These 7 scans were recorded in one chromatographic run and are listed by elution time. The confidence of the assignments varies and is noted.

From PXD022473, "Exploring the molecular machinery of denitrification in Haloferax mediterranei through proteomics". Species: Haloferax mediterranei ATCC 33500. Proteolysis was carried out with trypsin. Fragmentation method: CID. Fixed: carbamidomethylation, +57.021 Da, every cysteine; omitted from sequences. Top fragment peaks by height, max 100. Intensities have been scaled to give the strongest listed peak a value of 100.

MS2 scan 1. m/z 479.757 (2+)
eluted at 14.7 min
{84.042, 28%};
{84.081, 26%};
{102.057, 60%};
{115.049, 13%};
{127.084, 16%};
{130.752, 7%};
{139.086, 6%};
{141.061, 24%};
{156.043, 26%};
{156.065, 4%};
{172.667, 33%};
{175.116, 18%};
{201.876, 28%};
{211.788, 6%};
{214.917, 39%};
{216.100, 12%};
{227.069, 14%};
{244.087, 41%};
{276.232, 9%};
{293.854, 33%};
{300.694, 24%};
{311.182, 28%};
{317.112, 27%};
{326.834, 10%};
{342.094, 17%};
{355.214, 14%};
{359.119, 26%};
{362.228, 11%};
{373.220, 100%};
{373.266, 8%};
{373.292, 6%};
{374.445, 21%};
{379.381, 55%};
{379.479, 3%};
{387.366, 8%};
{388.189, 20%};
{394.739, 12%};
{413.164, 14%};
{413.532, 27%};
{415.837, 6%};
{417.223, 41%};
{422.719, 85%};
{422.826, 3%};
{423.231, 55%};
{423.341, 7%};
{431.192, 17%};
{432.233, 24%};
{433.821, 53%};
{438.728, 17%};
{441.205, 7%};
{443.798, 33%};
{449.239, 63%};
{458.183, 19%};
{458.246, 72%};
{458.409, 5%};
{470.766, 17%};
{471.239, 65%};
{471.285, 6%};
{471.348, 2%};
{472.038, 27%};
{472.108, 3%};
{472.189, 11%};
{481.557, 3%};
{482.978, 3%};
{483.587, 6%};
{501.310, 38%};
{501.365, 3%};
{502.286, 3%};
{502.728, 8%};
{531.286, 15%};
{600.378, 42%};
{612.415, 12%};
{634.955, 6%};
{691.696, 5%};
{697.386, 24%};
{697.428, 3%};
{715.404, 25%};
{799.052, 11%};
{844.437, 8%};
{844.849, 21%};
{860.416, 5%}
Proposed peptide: [+43.0058]-AEDVKPTR - 0.85
Calculated mass: 957.4880 Da; Bond coverage: 6 of 7; Species: Haloferax mediterranei
Peak assignments:
m/z 84.081: imm. K-NH3
m/z 115.049: b1
m/z 175.116: y1
m/z 216.100: a2
m/z 244.087: b2
m/z 300.694: y5++
m/z 355.214: y3-H2O
m/z 359.119: b3
m/z 373.220: y3
m/z 422.719: y7++
m/z 458.183: b4
m/z 471.239: prec-NH3++
m/z 501.310: y4
m/z 600.378: y5
m/z 697.386: y6-H2O
m/z 715.404: y6
m/z 844.437: y7

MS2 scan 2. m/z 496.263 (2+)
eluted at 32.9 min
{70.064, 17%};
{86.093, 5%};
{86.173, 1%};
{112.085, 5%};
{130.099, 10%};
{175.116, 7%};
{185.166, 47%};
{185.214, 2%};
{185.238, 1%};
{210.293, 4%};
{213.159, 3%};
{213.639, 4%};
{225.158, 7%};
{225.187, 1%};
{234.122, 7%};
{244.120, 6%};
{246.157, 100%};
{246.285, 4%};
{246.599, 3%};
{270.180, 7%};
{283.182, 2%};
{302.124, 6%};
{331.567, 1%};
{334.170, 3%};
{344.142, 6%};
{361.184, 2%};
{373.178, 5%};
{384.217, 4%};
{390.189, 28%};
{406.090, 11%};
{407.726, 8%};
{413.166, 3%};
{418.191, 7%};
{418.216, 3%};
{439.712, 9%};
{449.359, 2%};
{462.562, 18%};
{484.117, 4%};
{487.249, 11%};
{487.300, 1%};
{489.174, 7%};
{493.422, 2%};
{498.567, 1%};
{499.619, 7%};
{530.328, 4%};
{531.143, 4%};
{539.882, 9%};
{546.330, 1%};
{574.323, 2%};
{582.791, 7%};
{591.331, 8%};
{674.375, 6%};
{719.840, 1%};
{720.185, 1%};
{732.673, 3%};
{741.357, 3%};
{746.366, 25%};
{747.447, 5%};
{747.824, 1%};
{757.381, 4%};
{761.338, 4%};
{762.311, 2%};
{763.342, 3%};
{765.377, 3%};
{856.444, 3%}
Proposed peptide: IVPIEGDAR with a sodium ion in place of a proton (+21.982 Da); the site is not settled - 0.90
Species: Haloferax mediterranei
Peak assignments:
m/z 70.064: imm. P
m/z 86.093: imm. L/I
m/z 175.116: y1
m/z 185.166: a2
m/z 213.159: b2
m/z 246.157: y2
m/z 361.184: y3
m/z 390.189: y7++
m/z 487.249: prec-H2O++
m/z 546.330: a5
m/z 574.323: b5
m/z 746.366: b7

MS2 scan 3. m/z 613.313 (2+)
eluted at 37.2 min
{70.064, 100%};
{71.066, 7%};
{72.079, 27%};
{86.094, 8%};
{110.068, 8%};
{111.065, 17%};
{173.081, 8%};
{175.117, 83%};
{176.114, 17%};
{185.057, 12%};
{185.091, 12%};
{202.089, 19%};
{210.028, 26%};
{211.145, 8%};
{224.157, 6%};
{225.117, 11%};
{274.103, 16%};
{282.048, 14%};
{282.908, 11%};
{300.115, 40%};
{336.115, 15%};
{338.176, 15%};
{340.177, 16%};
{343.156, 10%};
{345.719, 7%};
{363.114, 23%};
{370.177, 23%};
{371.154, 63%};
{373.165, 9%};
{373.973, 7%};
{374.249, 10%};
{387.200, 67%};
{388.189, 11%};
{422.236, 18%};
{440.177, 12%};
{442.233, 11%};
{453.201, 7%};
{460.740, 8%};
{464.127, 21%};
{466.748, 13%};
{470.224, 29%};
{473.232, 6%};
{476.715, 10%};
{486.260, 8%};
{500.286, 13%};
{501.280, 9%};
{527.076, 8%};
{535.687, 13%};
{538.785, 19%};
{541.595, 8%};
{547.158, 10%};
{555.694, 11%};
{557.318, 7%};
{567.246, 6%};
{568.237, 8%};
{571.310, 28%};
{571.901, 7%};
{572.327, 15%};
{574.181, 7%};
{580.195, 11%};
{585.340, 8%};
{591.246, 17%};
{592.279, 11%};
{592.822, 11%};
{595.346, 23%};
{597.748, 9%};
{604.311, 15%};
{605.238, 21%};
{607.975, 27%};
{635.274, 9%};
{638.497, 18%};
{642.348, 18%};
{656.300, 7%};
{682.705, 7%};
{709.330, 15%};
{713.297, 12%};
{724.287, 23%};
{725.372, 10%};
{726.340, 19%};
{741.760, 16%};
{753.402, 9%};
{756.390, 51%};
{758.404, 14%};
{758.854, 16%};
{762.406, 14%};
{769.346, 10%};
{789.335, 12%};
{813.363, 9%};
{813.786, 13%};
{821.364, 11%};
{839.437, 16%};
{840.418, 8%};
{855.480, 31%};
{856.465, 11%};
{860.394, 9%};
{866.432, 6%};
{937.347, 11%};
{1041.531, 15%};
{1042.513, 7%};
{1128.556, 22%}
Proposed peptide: PSDAVNAALPDR - 0.99
Calculated mass: 1224.6099 Da; Bond coverage: 10 of 11; Species: Haloferax mediterranei
Peak assignments:
m/z 70.064: imm. P
m/z 71.066: imm. P 13C
m/z 72.079: imm. V
m/z 86.094: imm. L/I
m/z 175.117: y1
m/z 185.091: b2
m/z 211.145: int(LP)
m/z 274.103: int(SDA)
m/z 300.115: b3
m/z 370.177: y3-NH3
m/z 371.154: b4
m/z 387.200: y3
m/z 470.224: b5
m/z 500.286: y4
m/z 567.246: b6-NH3
m/z 571.310: y5
m/z 604.311: prec-H2O++
m/z 642.348: y6
m/z 726.340: b8
m/z 756.390: y7
m/z 839.437: b9
m/z 855.480: y8
m/z 1041.531: y10
m/z 1128.556: y11

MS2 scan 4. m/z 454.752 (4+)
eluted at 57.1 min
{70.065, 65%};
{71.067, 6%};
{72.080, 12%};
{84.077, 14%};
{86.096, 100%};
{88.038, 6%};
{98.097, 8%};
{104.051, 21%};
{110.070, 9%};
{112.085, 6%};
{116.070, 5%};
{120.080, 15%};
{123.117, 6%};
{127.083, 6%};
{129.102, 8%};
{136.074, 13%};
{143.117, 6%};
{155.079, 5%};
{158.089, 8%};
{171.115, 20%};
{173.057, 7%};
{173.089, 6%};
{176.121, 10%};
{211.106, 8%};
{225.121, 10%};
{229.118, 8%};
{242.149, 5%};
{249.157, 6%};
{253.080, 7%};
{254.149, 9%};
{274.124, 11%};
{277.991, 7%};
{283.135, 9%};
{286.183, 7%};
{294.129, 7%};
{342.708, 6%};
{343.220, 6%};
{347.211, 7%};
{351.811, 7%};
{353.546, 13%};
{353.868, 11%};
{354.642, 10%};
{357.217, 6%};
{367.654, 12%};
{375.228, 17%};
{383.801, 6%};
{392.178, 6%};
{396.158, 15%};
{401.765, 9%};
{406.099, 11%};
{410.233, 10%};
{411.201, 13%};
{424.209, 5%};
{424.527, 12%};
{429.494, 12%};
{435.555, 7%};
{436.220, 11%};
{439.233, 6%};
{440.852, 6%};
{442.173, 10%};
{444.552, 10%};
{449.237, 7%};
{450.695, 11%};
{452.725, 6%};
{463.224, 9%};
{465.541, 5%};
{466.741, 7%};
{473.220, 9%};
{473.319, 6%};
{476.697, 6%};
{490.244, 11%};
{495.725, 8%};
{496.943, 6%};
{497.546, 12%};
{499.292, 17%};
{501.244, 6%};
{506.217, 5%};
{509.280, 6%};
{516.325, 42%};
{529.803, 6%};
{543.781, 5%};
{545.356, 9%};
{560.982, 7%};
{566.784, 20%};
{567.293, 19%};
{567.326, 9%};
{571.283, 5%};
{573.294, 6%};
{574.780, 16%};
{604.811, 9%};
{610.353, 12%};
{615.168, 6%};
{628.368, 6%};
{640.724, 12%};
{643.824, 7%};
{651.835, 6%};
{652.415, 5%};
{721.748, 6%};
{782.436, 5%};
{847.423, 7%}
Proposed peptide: unknown

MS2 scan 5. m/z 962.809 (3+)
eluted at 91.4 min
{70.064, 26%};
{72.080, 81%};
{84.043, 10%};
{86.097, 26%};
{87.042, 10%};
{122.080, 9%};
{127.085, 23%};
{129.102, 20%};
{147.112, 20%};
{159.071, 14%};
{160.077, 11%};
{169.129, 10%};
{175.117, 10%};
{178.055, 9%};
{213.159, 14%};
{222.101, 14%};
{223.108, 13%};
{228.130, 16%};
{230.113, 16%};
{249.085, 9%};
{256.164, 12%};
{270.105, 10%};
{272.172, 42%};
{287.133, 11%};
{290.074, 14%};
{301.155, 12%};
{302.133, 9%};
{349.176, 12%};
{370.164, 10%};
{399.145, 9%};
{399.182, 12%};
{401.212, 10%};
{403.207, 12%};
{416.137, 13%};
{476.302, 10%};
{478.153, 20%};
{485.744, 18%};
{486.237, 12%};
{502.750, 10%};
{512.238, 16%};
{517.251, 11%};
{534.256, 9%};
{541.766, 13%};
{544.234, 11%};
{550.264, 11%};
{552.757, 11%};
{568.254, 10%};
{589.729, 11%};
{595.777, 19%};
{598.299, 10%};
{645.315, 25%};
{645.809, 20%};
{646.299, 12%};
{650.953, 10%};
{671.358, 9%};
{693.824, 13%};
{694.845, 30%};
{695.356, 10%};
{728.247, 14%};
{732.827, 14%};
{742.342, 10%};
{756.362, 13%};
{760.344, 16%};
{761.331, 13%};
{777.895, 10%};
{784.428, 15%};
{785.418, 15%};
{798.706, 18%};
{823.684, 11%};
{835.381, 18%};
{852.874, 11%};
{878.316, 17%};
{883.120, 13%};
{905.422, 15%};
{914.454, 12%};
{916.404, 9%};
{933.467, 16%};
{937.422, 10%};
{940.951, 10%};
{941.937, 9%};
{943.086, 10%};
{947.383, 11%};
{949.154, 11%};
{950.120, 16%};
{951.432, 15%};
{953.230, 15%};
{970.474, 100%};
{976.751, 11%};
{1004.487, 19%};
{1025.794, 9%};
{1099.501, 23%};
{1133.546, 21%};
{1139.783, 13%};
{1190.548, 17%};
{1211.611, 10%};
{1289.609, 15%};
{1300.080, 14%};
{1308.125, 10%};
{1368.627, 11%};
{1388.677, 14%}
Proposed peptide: TGASSSATELVEGVVLDK[+43.0058]EPINENMPR - 0.90
Calculated mass: 2885.4077 Da; Bond coverage: 15 of 26
Peak assignments:
m/z 70.064: imm. P
m/z 72.080: imm. V
m/z 84.043: imm. E-H2O
m/z 86.097: imm. L/I
m/z 175.117: y1
m/z 230.113: b3
m/z 256.164: int(GVV)
m/z 272.172: y2
m/z 302.133: int(ATE)
m/z 403.207: y3
m/z 485.744: y8++
m/z 517.251: y4
m/z 544.234: b7-H2O
m/z 550.264: y9++
m/z 646.299: y5
m/z 742.342: y6-H2O
m/z 760.344: y6
m/z 905.422: b10
m/z 933.467: y16-NH3++
m/z 970.474: y8
m/z 1004.487: b11
m/z 1099.501: y9
m/z 1133.546: b12
m/z 1190.548: b13
m/z 1289.609: b14
m/z 1308.125: b25++
m/z 1368.627: y11-NH3
m/z 1388.677: b15

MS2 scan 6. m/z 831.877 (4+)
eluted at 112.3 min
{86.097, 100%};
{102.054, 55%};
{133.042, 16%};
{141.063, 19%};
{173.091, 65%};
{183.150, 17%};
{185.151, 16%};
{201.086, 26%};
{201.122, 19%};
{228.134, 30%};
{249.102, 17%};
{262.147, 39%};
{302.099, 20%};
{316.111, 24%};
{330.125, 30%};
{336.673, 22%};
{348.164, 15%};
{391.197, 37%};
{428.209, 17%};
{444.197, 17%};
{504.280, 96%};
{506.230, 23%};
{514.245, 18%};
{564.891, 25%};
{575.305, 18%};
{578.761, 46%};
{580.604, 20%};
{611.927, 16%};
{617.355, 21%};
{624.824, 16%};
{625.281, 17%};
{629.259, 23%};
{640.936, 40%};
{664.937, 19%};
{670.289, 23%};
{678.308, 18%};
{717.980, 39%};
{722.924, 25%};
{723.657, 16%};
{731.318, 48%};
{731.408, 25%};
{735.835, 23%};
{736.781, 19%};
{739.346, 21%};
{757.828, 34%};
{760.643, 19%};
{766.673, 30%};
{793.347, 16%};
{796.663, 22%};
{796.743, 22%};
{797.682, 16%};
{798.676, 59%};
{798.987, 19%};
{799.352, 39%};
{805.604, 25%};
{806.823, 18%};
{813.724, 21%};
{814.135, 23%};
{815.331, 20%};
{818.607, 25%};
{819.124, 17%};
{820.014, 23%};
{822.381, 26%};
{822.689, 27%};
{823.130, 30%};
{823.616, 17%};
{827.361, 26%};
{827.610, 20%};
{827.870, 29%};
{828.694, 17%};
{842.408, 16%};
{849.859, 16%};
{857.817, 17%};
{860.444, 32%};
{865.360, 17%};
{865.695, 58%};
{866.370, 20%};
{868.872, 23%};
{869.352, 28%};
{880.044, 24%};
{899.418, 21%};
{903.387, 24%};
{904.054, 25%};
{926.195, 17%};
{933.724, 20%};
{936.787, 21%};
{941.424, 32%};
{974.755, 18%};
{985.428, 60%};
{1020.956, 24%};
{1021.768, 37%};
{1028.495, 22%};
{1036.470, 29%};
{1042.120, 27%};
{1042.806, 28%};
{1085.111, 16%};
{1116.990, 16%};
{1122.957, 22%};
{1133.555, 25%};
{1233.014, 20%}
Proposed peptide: AEEIRQDGQEQADDIIAAAESDAENILESR with a calcium ion in place of two protons (+37.947 Da) (unlocalised) - 0.90
Species: Haloferax mediterranei
Peak assignments:
m/z 86.097: imm. L/I
m/z 102.054: imm. E
m/z 173.091: a2
m/z 201.086: b2
m/z 262.147: y2
m/z 302.099: int(ADD)
m/z 316.111: int(DAE)
m/z 330.125: b3
m/z 391.197: y3
m/z 428.209: int(AENI)
m/z 504.280: y4
m/z 514.245: b9++
m/z 578.761: b10++
m/z 617.355: y5
m/z 678.308: b12++
m/z 731.408: y6
m/z 735.835: b13++
m/z 793.347: b14++
m/z 827.361: prec-H2O++++
m/z 827.610: prec-NH3++++
m/z 842.408: b7
m/z 860.444: y7
m/z 899.418: b8
m/z 985.428: y18++
m/z 1020.956: y19++
m/z 1028.495: y9-H2O
m/z 1042.120: y28+++
m/z 1133.555: y10
m/z 1233.014: b23++

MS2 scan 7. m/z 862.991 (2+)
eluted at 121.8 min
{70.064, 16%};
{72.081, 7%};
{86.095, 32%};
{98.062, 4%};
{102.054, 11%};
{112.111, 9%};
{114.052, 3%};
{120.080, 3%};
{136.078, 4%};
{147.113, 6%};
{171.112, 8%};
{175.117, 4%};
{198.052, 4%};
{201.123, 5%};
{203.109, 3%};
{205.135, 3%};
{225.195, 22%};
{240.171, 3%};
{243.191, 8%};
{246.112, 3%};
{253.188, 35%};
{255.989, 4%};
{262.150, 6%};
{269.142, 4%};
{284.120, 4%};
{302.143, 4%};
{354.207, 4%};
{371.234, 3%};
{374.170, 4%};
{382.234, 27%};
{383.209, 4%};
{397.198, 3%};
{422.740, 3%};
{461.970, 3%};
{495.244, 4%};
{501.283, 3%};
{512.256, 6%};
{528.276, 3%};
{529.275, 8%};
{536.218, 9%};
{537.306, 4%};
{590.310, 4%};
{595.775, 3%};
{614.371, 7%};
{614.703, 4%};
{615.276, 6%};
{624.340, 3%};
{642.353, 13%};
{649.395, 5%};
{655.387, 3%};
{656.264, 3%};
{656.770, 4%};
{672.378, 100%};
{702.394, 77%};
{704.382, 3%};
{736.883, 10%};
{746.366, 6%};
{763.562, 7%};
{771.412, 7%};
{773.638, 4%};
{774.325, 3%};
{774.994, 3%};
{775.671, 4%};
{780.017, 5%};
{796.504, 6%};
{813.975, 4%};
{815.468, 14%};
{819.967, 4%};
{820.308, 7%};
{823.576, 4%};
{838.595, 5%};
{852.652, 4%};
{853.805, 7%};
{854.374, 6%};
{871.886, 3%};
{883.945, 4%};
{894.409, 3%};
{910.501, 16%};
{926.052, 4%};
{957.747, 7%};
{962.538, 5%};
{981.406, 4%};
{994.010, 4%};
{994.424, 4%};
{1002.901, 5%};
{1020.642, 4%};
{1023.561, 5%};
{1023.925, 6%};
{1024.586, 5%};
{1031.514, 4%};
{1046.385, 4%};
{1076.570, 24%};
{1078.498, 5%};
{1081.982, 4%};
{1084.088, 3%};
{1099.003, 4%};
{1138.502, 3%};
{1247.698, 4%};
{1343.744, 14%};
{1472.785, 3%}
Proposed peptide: [+26.0157]-LLEPGINFIPPFVSR - 0.85
Calculated mass: 1723.9661 Da; Bond coverage: 8 of 14; Species: Haloferax mediterranei
Peak assignments:
m/z 70.064: imm. P
m/z 72.081: imm. V
m/z 86.095: imm. L/I
m/z 102.054: imm. E
m/z 112.111: a1
m/z 120.080: imm. F
m/z 171.112: int(GI)
m/z 175.117: y1
m/z 225.195: a2
m/z 253.188: b2
m/z 262.150: y2
m/z 382.234: b3
m/z 528.276: int(PPFVS)
m/z 529.275: int(PGINF)
m/z 649.395: b6
m/z 672.378: y12++
m/z 702.394: y6
m/z 815.468: y7
m/z 910.501: b8
m/z 962.538: y8
m/z 1076.570: y9
m/z 1343.744: y12
m/z 1472.785: y13